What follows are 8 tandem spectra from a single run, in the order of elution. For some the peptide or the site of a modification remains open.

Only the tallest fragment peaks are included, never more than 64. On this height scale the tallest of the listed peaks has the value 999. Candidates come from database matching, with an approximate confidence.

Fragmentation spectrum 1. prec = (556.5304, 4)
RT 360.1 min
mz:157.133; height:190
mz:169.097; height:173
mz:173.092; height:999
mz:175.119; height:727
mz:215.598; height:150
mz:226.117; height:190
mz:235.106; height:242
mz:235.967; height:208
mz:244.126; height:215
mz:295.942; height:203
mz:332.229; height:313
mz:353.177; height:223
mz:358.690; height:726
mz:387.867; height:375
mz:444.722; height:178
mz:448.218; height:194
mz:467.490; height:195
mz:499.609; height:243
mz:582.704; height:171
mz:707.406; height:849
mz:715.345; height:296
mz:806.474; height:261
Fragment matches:
332.23	y3
707.41	y6
806.47	y7
173.09	b2
244.13	b3
226.12	b3-H2O
Proposed peptide: TAALKDGNDNSEEAVDFIGKK as its M+1 isotope [0.90]
Explained intensity: 39%; Bond coverage: 5 of 20; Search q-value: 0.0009

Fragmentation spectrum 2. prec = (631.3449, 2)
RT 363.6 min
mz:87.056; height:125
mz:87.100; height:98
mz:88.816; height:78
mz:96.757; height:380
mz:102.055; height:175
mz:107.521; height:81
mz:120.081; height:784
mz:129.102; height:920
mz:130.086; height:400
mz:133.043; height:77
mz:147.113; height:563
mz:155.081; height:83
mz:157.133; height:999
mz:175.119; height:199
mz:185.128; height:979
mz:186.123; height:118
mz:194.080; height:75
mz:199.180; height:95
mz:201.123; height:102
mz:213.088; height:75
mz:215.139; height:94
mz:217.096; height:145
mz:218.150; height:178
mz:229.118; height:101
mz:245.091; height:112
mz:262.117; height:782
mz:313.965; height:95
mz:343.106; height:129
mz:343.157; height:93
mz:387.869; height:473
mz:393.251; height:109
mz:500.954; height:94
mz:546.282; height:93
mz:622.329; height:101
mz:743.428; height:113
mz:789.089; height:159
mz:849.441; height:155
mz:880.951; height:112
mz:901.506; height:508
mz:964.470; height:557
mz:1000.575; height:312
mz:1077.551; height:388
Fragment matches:
147.11	y1
393.25	y3
622.33	y5
849.44	y7
964.47	y8
1077.55	y9
185.13	b2
129.10	y1-H2O
130.09	y1-NH3
157.13	a2
201.12	int(ID-CO)
229.12	int(ID)
87.06	imm N
120.08	imm F
Proposed peptide: IAIDNLNN(deam)FVK [0.50]; alternatively IAIDNLN(deam)NFVK [0.30]; alternatively IAIDN(deam)LNNFVK [0.15]

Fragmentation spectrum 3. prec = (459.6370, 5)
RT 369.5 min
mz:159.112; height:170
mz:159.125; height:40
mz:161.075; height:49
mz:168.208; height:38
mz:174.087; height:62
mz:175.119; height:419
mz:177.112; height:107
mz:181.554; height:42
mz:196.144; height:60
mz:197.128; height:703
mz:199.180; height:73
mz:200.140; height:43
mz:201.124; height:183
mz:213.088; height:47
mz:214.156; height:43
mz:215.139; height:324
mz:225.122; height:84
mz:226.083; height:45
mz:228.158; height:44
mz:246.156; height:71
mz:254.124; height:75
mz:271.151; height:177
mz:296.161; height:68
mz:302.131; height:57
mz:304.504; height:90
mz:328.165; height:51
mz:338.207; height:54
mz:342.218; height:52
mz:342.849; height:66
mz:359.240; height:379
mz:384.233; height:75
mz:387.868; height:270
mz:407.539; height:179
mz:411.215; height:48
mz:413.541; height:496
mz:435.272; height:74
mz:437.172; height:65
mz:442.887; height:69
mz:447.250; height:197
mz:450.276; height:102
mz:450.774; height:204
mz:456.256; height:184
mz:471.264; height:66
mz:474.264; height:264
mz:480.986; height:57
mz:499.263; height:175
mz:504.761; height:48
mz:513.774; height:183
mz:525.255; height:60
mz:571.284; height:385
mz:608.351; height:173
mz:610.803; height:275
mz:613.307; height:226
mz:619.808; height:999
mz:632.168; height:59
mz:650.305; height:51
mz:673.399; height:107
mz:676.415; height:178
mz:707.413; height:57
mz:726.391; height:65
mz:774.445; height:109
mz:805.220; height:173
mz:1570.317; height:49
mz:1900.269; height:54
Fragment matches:
175.12	y1
246.16	y2
359.24	y3
474.26	y4
673.40	y6
774.45	y7
456.26	y8++
304.50	y8+++
513.77	y9++
342.85	y9+++
571.28	y10++
619.81	y11++
413.54	y11+++
342.22	y3-NH3
447.25	y8-H2O++
504.76	y9-H2O++
610.80	y11-H2O++
225.12	b2-H2O
338.21	b3-H2O
608.35	b5-H2O
707.41	b6-H2O
215.14	a2
200.14	int(AK)
213.09	int(PD)
271.15	int(NR)
384.23	int(LNR)
499.26	int(NRVE)
Proposed peptide: ELLNRVENSPDDHTAKDIAR as its M+1 isotope [0.99]
Explained intensity: 58%; Bond coverage: 10 of 19; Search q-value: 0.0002

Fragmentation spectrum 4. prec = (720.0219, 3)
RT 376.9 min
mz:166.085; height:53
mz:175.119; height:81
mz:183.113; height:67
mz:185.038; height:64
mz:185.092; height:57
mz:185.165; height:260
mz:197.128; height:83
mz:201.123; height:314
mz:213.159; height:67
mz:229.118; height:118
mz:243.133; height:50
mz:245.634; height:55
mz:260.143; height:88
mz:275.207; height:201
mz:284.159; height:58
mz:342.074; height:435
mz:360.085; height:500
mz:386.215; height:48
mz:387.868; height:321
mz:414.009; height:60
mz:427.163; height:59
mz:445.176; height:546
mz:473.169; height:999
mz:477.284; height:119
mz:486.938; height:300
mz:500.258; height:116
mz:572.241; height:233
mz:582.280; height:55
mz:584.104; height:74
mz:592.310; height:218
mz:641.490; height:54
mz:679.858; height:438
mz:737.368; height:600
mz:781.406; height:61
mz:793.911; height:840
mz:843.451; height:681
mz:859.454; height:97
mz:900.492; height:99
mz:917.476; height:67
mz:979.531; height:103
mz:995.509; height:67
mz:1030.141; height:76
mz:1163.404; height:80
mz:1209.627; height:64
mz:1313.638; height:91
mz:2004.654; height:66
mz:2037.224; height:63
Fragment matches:
275.21	y2
477.28	y4
592.31	y5
917.48	y8
679.86	y12++
737.37	y13++
793.91	y14++
843.45	y15++
360.09	b3
473.17	b4
572.24	b5
342.07	b3-H2O
445.18	a4
185.17	int(IV-CO)
201.12	int(ID-CO)
213.16	int(IV)
229.12	int(ID)
243.13	int(EI)
260.14	int(MK)
Proposed peptide: C(pyrocam)SEIVIDGEVRPLDDAMKK [0.70]

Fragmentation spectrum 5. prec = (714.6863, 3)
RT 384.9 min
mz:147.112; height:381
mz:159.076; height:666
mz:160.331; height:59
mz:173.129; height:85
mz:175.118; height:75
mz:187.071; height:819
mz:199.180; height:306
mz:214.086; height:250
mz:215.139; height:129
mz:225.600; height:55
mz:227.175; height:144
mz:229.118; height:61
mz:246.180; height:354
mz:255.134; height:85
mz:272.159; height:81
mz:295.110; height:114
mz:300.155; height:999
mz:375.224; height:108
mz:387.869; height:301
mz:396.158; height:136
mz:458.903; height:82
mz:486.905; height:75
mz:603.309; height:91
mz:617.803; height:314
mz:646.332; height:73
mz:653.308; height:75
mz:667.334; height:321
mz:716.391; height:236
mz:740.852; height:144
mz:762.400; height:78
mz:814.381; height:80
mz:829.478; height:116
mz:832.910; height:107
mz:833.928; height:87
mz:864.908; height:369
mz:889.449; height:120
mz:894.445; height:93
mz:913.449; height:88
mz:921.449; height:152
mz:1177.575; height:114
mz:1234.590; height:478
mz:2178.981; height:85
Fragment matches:
147.11	y1
246.18	y2
375.22	y3
894.45	y7
1177.58	y10
1234.59	y11
617.80	y11++
667.33	y12++
740.85	y13++
814.38	y14++
864.91	y15++
921.45	y16++
187.07	b2
300.16	b3
832.91	y15-CH4SO++
889.45	b8-H2O
159.08	a2
272.16	a3
199.18	int(LL-CO)
215.14	int(LT)
227.18	int(LL)
229.12	int(EV)
295.11	int(FM(ox))
396.16	int(TFM(ox))
Proposed peptide: DALLTFM(ox)VGGPEEKFDEVK as its M+1 isotope [0.99]
Explained intensity: 77%; Bond coverage: 12 of 18; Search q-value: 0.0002

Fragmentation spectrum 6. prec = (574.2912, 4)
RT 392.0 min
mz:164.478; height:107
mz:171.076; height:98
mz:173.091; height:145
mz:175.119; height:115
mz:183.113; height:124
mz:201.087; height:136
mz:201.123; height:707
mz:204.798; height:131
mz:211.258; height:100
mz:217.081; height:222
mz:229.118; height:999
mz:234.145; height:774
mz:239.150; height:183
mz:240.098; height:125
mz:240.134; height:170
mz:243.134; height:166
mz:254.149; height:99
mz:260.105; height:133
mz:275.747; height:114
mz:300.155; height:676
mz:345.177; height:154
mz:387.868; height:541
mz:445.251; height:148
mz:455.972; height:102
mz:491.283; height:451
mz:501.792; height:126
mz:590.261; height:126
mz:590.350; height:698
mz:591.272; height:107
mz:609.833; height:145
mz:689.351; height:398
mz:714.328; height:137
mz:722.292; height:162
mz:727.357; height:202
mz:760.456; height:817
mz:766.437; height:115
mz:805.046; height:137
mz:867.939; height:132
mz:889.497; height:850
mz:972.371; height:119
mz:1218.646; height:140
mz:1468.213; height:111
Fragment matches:
234.15	y2
491.28	y4
590.35	y5
760.46	y7
889.50	y8
445.25	y8++
501.79	y9++
1218.65	y11
609.83	y11++
727.36	y19+++
229.12	b2
300.16	b3
345.18	y3-H2O
173.09	y3-H2O++
201.12	a2
217.08	int(ES)
243.13	int(EI)
260.11	int(MQ)
Proposed peptide: IDAMQKQMESEIEGIVKESK as its M+1 isotope [0.99]
Explained intensity: 67%; Bond coverage: 10 of 19; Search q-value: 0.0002

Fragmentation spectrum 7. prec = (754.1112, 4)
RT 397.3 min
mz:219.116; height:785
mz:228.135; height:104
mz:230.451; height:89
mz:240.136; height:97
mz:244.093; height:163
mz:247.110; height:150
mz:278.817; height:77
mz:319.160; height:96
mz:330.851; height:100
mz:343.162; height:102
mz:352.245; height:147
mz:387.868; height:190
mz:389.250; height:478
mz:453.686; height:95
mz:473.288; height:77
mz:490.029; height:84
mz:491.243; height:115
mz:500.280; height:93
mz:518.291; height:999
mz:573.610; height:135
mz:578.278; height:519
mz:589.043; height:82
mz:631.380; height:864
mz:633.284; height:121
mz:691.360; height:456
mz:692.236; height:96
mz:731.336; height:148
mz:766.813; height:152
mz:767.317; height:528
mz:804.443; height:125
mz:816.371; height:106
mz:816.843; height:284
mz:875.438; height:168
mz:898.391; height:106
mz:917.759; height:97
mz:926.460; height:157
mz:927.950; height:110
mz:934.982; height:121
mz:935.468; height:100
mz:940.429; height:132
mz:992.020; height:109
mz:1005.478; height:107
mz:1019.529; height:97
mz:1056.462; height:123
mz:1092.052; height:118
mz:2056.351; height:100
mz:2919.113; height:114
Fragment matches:
319.16	y3
491.24	y5
578.28	y6
691.36	y7
804.44	y8
766.81	b12++
240.14	b2-H2O
767.32	b6-H2O
244.09	int(ADG)
343.16	int(EVN)
Proposed peptide: KEHETC(cam)EFEVNEVYTVDVLISTADGK as its M+1 isotope [0.55]; alternatively KEHETC(cam)EFEVN(deam)EVYTVDVLISTADGK [0.05]

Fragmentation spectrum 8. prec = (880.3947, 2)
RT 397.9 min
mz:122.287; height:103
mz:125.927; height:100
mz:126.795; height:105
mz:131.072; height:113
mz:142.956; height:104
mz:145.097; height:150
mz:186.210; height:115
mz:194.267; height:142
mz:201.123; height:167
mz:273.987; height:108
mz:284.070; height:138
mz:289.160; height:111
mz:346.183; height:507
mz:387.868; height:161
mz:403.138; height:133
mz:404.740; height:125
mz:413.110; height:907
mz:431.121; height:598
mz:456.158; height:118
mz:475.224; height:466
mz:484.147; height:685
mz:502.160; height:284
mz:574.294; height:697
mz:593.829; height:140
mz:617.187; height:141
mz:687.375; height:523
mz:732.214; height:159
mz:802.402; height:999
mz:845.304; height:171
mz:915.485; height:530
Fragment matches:
289.16	y2
346.18	y3
475.22	y4
574.29	y5
687.38	y6
802.40	y7
915.49	y8
431.12	b4
502.16	b5
617.19	b6
732.21	b7
845.30	b8
413.11	b4-H2O
484.15	b5-H2O
Proposed peptide: C(pyrocam)DATADDLIDIVEGNR [0.70]

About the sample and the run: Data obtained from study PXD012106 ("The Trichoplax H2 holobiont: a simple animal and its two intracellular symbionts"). The sample is from Trichoplax sp. H2. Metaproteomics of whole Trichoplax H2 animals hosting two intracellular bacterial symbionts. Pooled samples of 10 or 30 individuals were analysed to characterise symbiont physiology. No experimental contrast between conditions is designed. Sample details: material: whole animals. The digestion used trypsin. MS instrument: Q Exactive | fragmentation: HCD.